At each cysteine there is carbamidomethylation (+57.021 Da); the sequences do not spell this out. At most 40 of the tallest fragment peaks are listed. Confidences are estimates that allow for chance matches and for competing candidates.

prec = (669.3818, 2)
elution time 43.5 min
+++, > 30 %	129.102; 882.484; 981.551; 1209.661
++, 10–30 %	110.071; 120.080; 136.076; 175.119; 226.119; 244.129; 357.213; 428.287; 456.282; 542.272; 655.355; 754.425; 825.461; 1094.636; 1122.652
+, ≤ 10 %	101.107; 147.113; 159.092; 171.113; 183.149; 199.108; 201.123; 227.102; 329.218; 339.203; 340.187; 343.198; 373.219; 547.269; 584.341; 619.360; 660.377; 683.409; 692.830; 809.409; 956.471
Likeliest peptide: KDIVGAVIGFYR
How sure: secure
Modifications: none | Theoretical neutral mass: 1336.7503 Da | Precursor error: -1.0 ppm | Intensity explained: 78%
Peak assignments:
- a1, 101.11
- immonium F, 120.08
- immonium Y, 136.08
- int(AV), 171.11
- y1, 175.12
- b2-18, 226.12
- b2-17, 227.10
- b2, 244.13
- a3, 329.22
- b3-18, 339.20
- b3-17, 340.19
- b3, 357.21
- a4, 428.29
- b4, 456.28
- y4, 542.27
- b6, 584.34
- y5, 655.36
- prec-18^2, 660.38
- b7, 683.41
- y6, 754.43
- y7, 825.46
- y8, 882.48
- y9, 981.55
- y10, 1094.64
- y11, 1209.66

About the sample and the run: The sample analysed here came from Prevotella intermedia ATCC 25611 = DSM 20706. Experimental condition: strain: ATCC 25611. Enzyme: trypsin. Acquired on Orbitrap Fusion Lumos.